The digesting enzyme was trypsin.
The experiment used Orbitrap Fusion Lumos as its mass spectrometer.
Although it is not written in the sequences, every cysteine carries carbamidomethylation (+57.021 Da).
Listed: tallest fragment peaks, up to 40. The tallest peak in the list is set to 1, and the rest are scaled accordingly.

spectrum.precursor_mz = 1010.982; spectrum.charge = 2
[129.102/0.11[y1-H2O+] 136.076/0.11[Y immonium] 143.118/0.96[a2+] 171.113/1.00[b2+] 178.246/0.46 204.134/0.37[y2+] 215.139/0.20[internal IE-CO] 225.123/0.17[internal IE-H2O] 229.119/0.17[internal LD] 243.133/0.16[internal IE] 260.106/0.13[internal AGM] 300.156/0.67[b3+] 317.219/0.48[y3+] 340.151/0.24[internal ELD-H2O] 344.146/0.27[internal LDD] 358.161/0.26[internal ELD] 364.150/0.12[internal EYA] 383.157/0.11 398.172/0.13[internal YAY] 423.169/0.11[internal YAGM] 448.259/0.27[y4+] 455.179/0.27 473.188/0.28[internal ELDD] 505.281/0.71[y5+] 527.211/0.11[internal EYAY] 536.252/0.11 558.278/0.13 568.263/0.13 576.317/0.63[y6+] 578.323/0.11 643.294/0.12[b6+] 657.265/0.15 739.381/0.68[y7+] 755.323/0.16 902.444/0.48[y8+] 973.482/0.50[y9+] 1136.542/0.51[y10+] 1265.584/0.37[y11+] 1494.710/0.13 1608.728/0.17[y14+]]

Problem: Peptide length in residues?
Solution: 18 residues.

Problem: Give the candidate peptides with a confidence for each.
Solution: GIELDDLEYAYYAGMLGK
Certainty: 99%